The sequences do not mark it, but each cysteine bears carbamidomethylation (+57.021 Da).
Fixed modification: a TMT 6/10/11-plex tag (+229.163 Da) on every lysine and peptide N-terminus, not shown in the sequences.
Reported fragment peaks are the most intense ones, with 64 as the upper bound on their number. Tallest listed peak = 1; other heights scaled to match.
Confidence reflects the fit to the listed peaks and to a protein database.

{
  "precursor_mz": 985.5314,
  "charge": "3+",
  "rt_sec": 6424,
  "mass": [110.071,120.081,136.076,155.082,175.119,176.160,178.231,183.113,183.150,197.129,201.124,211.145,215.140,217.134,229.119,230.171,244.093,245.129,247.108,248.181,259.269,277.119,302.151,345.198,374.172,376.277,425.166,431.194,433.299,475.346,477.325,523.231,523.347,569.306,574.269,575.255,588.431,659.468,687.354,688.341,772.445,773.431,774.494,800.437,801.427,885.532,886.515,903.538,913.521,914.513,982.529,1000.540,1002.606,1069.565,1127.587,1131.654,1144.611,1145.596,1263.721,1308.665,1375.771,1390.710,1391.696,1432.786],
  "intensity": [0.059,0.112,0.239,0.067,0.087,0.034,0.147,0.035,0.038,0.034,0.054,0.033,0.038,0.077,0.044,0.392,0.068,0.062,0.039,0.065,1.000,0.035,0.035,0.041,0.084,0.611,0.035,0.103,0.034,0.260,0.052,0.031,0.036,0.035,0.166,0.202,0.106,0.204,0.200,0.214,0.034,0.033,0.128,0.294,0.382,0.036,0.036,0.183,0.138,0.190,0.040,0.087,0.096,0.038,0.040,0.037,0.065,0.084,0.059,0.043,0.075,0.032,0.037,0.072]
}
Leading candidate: NDDIIISSGYTIGPFEVEDALVK as its M+1 isotope (confidence 85%)
Modifications: only the fixed ones | Molecular formula: C128[13C]8H215N27[15N]2O43 | Monoisotopic mass: 2952.5738 Da | Share of listed intensity explained: 57% | Protein: Uncharacterized acyl--CoA ligase YtcI (ytcI, C0SPB0) | Location: 417-439 | Protein's organism: Bacillus subtilis | Order taken from the database: N1-D3, S7-G9, Y10-I12, P14-F15
Fragment ions: [(376.277, "y1"), (475.346, "y2"), (588.431, "y3"), (659.468, "y4"), (774.494, "y5"), (903.538, "y6"), (1002.606, "y7"), (1131.654, "y8"), (1375.771, "y10"), (1432.786, "y11"), (574.269, "b3"), (687.354, "b4"), (800.437, "b5"), (913.521, "b6"), (1144.611, "b9"), (885.532, "y6-H2O"), (886.515, "y6-NH3"), (1127.587, "b9-NH3"), (1390.710, "b11-H2O"), (1391.696, "b11-NH3"), (772.445, "a5"), (155.082, "int GP"), (183.113, "int IS-H2O"), (197.129, "int TI-H2O"), (201.124, "int IS"), (215.140, "int TI"), (217.134, "int PF-CO"), (229.119, "int DI"), (245.129, "int PF"), (277.119, "int FE"), (302.151, "int GPF"), (374.172, "int PFE"), (431.194, "int GPFE"), (120.081, "immonium F"), (136.076, "immonium Y"), (230.171, "cleaved tag")]

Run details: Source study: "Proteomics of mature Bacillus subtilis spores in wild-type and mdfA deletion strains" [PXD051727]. The sample analysed here came from Bacillus subtilis PY79. The sample: strain: PY79; material: mature spores; extract: high pH reversed-phase peptide fraction; fraction: 3. Proteins were subjected to digestion with trypsin. Spectrometer: Orbitrap Fusion.